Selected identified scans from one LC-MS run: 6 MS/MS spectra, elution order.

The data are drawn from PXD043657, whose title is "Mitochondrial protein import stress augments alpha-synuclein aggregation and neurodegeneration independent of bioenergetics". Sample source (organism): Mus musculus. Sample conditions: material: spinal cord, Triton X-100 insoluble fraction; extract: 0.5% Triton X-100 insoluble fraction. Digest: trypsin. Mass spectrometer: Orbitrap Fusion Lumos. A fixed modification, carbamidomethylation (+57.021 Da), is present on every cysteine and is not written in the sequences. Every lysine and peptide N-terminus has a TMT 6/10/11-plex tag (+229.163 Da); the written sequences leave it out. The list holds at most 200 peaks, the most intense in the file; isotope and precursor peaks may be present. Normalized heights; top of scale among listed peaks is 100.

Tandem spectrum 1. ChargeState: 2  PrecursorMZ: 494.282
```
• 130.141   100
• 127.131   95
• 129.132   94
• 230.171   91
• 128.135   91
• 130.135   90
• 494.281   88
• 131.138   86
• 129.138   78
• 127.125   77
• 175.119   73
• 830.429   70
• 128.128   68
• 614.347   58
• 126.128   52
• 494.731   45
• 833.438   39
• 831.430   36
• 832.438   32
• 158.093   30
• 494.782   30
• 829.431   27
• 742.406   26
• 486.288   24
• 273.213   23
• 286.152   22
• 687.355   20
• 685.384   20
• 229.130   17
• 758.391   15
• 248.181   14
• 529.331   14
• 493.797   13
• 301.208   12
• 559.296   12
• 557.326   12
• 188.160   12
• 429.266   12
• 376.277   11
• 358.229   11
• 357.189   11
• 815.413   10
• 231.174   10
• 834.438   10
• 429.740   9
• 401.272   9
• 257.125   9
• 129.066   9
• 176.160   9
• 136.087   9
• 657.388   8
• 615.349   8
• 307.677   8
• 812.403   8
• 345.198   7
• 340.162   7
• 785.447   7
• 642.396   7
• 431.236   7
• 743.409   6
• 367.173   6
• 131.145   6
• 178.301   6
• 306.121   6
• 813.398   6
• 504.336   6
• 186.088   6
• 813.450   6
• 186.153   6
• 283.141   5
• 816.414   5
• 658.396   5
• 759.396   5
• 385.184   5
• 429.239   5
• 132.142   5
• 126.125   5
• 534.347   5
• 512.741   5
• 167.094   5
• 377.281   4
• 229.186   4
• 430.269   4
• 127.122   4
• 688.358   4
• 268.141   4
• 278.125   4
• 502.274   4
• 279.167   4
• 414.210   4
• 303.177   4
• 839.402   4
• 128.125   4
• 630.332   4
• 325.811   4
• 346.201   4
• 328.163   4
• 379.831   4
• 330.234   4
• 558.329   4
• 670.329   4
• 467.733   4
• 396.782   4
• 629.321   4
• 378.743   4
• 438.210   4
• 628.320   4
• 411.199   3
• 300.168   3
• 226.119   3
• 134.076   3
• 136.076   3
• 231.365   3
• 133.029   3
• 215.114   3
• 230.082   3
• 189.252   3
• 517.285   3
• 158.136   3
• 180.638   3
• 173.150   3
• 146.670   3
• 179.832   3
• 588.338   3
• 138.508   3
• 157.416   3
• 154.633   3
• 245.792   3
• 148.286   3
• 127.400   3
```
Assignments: 175.119 is y1; 303.177 is y3; 431.236 is y5; 502.274 is y6; 559.296 is y7; 630.332 is y8; 687.355 is y9; 301.208 is b1; 358.229 is b2; 429.266 is b3; 486.288 is b4; 557.326 is b5; 614.347 is b6; 685.384 is b7; 742.406 is b8; 813.450 is b9; 158.093 is y1-NH3; 229.130 is y2-NH3; 286.152 is y3-NH3; 357.189 is y4-NH3; 414.210 is y5-NH3; 670.329 is y9-NH3; 273.213 is a1; 330.234 is a2; 401.272 is a3; 529.331 is a5; 657.388 is a7; 785.447 is a9; 494.281 is parent^2; 129.066 is int GA; 186.088 is int GAG; 257.125 is int GAGA; 230.171 is intact tag; 126.125 is tag reporter; 126.128 is tag reporter; 127.122 is tag reporter; 127.125 is tag reporter; 127.131 is tag reporter; 128.125 is tag reporter; 128.128 is tag reporter; 128.135 is tag reporter; 129.132 is tag reporter; 129.138 is tag reporter; 130.135 is tag reporter; 130.141 is tag reporter; 131.138 is tag reporter; 131.145 is tag reporter; 132.142 is tag reporter isotope; 231.174 is intact tag isotope; 430.269 is b3 isotope; 494.782 is parent^2 isotope; 558.329 is b5 isotope; 615.349 is b6 isotope; 658.396 is a7 isotope; 688.358 is y9 isotope; 743.409 is b8 isotope
Call: AGAGAGAGAR
How sure: 99%
Also possible: none
Modifications: only the fixed ones
Cleavages seen: 9 of 9

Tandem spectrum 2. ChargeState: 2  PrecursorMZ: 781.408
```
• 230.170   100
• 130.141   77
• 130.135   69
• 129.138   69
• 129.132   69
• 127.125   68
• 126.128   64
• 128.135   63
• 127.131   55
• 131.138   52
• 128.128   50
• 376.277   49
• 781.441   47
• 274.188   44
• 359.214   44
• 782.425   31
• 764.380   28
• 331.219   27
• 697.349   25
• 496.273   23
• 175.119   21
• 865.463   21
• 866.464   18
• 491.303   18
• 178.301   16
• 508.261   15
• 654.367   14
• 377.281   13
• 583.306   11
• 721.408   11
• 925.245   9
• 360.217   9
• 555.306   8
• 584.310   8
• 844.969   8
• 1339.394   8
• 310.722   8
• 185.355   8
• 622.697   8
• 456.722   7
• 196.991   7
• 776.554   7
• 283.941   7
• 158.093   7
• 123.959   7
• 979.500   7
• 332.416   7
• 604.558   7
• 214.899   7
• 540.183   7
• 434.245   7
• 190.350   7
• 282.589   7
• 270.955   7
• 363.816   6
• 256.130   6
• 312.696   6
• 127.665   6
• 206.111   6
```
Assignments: 376.277 is y1; 491.303 is y2; 654.367 is y3; 865.463 is y5; 979.500 is y6; 359.214 is b1; 496.273 is b2; 583.306 is b3; 697.349 is b4; 331.219 is a1; 555.306 is a3; 230.170 is intact tag; 126.128 is tag reporter; 127.125 is tag reporter; 127.131 is tag reporter; 128.128 is tag reporter; 128.135 is tag reporter; 129.132 is tag reporter; 129.138 is tag reporter; 130.135 is tag reporter; 130.141 is tag reporter; 131.138 is tag reporter; 360.217 is b1 isotope; 377.281 is y1 isotope; 584.310 is b3 isotope; 866.464 is y5 isotope
Call: EHSNPNYDK
How sure: 99%
Also possible: none
Modifications: only the fixed ones
Cleavages seen: 7 of 8
From protein: Cytoplasmic dynein 1 heavy chain 1 (Dync1h1, Q9JHU4)

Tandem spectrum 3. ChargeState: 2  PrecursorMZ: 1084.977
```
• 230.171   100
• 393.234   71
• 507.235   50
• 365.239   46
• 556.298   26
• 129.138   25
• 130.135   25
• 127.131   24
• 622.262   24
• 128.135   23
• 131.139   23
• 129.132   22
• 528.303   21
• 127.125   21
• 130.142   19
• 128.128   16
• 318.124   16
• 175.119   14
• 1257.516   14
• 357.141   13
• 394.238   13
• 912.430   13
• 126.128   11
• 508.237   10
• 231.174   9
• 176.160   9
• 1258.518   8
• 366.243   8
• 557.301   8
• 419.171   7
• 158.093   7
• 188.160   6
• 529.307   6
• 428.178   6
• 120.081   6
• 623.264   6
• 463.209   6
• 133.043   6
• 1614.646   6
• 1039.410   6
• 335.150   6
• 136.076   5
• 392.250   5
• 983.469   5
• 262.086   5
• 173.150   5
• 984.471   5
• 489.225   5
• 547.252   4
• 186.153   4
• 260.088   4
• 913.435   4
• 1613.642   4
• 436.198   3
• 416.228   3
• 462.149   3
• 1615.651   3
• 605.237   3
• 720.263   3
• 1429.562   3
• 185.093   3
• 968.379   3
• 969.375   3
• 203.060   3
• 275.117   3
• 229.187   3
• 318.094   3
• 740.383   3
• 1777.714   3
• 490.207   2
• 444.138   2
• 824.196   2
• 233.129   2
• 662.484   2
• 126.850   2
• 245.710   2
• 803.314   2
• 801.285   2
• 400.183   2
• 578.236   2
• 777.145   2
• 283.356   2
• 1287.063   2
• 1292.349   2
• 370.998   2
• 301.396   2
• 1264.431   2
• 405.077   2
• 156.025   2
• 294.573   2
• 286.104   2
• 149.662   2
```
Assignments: 175.119 is y1; 335.150 is y2; 436.198 is y3; 507.235 is y4; 622.262 is y5; 968.379 is y9; 1039.410 is y10; 1257.516 is y12; 1429.562 is y14; 1613.642 is y16; 393.234 is b1; 556.298 is b2; 740.383 is b4; 912.430 is b6; 983.469 is b7; 158.093 is y1-NH3; 318.124 is y2-NH3; 419.171 is y3-NH3; 489.225 is y4-H2O; 490.207 is y4-NH3; 605.237 is y5-NH3; 720.263 is y6-NH3; 365.239 is a1; 528.303 is a2; 185.093 is int PS; 260.088 is int SGD; 262.086 is int TC; 318.094 is int SDD; 357.141 is int PSGD; 428.178 is int PSGDA; 120.081 is imm F; 133.043 is imm C(cam); 136.076 is imm Y; 230.171 is intact tag; 126.128 is tag reporter; 127.125 is tag reporter; 127.131 is tag reporter; 128.128 is tag reporter; 128.135 is tag reporter; 129.132 is tag reporter; 129.138 is tag reporter; 130.135 is tag reporter; 130.142 is tag reporter; 131.139 is tag reporter; 231.174 is intact tag isotope; 366.243 is a1 isotope; 394.238 is b1 isotope; 508.237 is y4 isotope; 529.307 is a2 isotope; 557.301 is b2 isotope; 623.264 is y5 isotope; 913.435 is b6 isotope; 969.375 is y9 isotope; 984.471 is b7 isotope; 1258.518 is y12 isotope; 1614.646 is y16 isotope; 1615.651 is y16 2nd isotope
Call: YYPSGDAFASGSDDATCR
How sure: 99%
Also possible: none
Modifications: only the fixed ones
Cleavages seen: 12 of 17
From protein: Guanine nucleotide-binding protein subunit beta-5 (Gnb5, P62881)

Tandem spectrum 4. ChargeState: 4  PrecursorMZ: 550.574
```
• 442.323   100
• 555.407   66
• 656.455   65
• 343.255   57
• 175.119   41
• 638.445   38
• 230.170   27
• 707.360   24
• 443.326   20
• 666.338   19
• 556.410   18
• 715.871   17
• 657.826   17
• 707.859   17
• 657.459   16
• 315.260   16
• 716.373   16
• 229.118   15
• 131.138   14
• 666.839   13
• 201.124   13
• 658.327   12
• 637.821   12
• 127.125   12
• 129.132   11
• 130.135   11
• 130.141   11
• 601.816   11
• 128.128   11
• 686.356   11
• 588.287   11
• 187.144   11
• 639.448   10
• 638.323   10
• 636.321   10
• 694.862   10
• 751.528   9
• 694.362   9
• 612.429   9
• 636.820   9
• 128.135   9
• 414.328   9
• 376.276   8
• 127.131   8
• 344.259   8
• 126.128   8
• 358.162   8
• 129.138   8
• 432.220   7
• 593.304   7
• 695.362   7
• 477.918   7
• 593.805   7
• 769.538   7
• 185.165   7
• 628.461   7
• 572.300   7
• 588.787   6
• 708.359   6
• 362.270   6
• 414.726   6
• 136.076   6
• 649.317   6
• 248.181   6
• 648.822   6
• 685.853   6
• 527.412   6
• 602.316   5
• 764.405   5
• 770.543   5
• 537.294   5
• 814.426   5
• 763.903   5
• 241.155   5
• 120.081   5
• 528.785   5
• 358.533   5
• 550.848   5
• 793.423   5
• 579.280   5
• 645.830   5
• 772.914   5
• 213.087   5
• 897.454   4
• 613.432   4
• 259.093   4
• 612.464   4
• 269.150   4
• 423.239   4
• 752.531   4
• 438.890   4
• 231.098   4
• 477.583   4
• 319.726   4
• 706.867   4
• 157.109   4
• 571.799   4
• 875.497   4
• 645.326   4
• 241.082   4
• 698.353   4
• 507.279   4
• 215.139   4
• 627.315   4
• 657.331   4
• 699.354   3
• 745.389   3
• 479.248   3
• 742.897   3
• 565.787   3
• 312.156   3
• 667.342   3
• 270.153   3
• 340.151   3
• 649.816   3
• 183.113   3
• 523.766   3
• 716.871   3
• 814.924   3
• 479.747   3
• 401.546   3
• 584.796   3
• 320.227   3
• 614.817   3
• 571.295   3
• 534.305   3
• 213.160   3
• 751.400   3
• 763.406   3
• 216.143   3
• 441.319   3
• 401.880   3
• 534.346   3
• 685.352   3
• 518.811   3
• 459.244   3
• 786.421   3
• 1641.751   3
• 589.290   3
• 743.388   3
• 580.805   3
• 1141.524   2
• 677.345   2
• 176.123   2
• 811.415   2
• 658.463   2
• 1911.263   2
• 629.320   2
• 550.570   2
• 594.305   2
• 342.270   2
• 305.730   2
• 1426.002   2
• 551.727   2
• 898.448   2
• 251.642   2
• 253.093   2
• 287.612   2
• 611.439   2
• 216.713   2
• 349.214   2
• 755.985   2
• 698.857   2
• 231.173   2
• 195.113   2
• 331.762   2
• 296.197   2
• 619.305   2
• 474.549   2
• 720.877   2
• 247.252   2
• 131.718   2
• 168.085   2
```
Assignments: 175.119 is y1; 432.220 is y3; 423.239 is y6^2; 537.294 is y8^2; 358.533 is y8^3; 601.816 is y9^2; 401.546 is y9^3; 666.338 is y10^2; 715.871 is y11^2; 477.583 is y11^3; 343.255 is b1; 442.323 is b2; 555.407 is b3; 656.455 is b4; 769.538 is b5; 157.109 is y1-H2O; 571.295 is y4-NH3; 414.726 is y6-NH3^2; 479.248 is y7-NH3^2; 528.785 is y8-NH3^2; 593.304 is y9-NH3^2; 657.331 is y10-H2O^2; 657.826 is y10-NH3^2; 706.867 is y11-H2O^2; 707.360 is y11-NH3^2; 763.406 is y12-H2O^2; 763.903 is y12-NH3^2; 814.426 is y13-NH3^2; 638.445 is b4-H2O; 751.528 is b5-H2O; 315.260 is a1; 414.328 is a2; 527.412 is a3; 628.461 is a4; 550.570 is parent^4; 185.165 is int VI-CO; 187.144 is int IT-CO; 201.124 is int VE-CO; 213.087 is int ET-H2O; 213.160 is int VI; 215.139 is int IT; 229.118 is int VE; 231.098 is int ET; 241.082 is int EE-H2O; 259.093 is int EE; 340.151 is int VEE-H2O; 358.162 is int VEE; 230.170 is intact tag; 126.128 is tag reporter; 127.125 is tag reporter; 127.131 is tag reporter; 128.128 is tag reporter; 128.135 is tag reporter; 129.132 is tag reporter; 129.138 is tag reporter; 130.135 is tag reporter; 130.141 is tag reporter; 131.138 is tag reporter; 176.123 is y1 isotope; 231.173 is intact tag isotope; 344.259 is b1 isotope; 401.880 is y9^3 isotope; 443.326 is b2 isotope; 477.918 is y11^3 isotope; 479.747 is y7-NH3^2 isotope; 556.410 is b3 isotope; 593.805 is y9-NH3^2 isotope; 594.305 is y9-NH3^2 2nd isotope; 602.316 is y9^2 isotope; 639.448 is b4-H2O isotope; 657.459 is b4 isotope; 658.327 is y10-NH3^2 isotope; 658.463 is b4 2nd isotope; 666.839 is y10^2 isotope; 667.342 is y10^2 2nd isotope; 707.859 is y11-NH3^2 isotope; 708.359 is y11-NH3^2 2nd isotope; 716.373 is y11^2 isotope; 716.871 is y11^2 2nd isotope; 752.531 is b5-H2O isotope; 764.405 is y12-NH3^2 isotope; 770.543 is b5 isotope; 814.924 is y13-NH3^2 isotope
Call: IVITIVEEVETRRQER
How sure: 99%
Also possible: none
Modifications: only the fixed ones
Cleavages seen: 11 of 15
From protein: Plectin (Plec, Q9QXS1)

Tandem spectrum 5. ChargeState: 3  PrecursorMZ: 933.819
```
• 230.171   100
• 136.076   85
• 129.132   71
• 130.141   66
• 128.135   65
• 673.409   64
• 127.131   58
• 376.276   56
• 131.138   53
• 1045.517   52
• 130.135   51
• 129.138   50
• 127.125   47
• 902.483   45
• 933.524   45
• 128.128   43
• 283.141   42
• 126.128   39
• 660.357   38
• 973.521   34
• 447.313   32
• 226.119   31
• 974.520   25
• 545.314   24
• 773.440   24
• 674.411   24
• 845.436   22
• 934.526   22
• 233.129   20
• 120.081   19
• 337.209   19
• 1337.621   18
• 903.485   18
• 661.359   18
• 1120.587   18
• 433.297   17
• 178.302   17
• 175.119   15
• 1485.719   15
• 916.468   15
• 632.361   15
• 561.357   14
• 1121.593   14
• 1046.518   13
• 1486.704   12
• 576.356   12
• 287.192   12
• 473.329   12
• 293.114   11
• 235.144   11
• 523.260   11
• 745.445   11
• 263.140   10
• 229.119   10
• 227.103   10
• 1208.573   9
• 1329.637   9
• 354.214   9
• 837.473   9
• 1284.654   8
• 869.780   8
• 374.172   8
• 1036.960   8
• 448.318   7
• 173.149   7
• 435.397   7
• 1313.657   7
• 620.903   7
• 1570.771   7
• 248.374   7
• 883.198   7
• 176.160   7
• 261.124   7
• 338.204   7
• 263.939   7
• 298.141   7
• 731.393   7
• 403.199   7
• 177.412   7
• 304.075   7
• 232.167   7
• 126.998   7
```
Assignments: 376.276 is y1; 447.313 is y2; 576.356 is y3; 673.409 is y4; 337.209 is y4^2; 545.314 is y8^2; 287.192 is b1; 660.357 is b4; 773.440 is b5; 902.483 is b6; 973.521 is b7; 1120.587 is b8; 1485.719 is b11; 632.361 is a4; 745.445 is a5; 226.119 is int PQ; 227.103 is int PE; 233.129 is int PY-CO; 261.124 is int PY; 283.141 is int PQG; 298.141 is int PEA; 374.172 is int PFE; 120.081 is imm F; 136.076 is imm Y; 230.171 is intact tag; 126.128 is tag reporter; 127.125 is tag reporter; 127.131 is tag reporter; 128.128 is tag reporter; 128.135 is tag reporter; 129.132 is tag reporter; 129.138 is tag reporter; 130.135 is tag reporter; 130.141 is tag reporter; 131.138 is tag reporter; 448.318 is y2 isotope; 661.359 is b4 isotope; 674.411 is y4 isotope; 903.485 is b6 isotope; 974.520 is b7 isotope; 1121.593 is b8 isotope
Call: GPFELEAFYSDPQGVPYPEAK
How sure: 99%
Also possible: none
Modifications: only the fixed ones
Cleavages seen: 12 of 20
From protein: Heat shock protein 105 kDa (Hsph1, Q61699)

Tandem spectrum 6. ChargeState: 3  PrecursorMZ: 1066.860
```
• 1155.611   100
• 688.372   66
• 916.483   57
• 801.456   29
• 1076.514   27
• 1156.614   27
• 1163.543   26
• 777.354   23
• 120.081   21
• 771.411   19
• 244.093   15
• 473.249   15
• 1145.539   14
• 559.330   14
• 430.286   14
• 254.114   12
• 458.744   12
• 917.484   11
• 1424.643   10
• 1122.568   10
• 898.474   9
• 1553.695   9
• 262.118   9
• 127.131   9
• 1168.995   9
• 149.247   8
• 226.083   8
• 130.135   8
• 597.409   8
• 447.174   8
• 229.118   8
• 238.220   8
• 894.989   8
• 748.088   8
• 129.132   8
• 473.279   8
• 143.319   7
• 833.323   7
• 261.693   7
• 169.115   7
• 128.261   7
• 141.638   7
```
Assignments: 1122.568 is y10; 430.286 is b2; 559.330 is b3; 688.372 is b4; 801.456 is b5; 916.483 is b6; 1076.514 is b7; 1163.543 is b8; 1424.643 is b10; 1553.695 is b11; 473.249 is y4-CH4SO; 771.411 is y7-CH4SO; 1155.611 is y11-CH4SO; 898.474 is b6-H2O; 1145.539 is b8-H2O; 226.083 is int NE-H2O; 229.118 is int LD; 244.093 is int NE; 262.118 is int FN; 120.081 is imm F; 127.131 is tag reporter; 129.132 is tag reporter; 130.135 is tag reporter; 917.484 is b6 isotope; 1156.614 is y11-CH4SO isotope
Call: SIEELDCSFNEIEALPSSIGQLTNM(ox)R
How sure: 90%
Also possible: none
Modifications: oxidation on M25
Cleavages seen: 10 of 25
From protein: Erbin (Erbin, Q80TH2)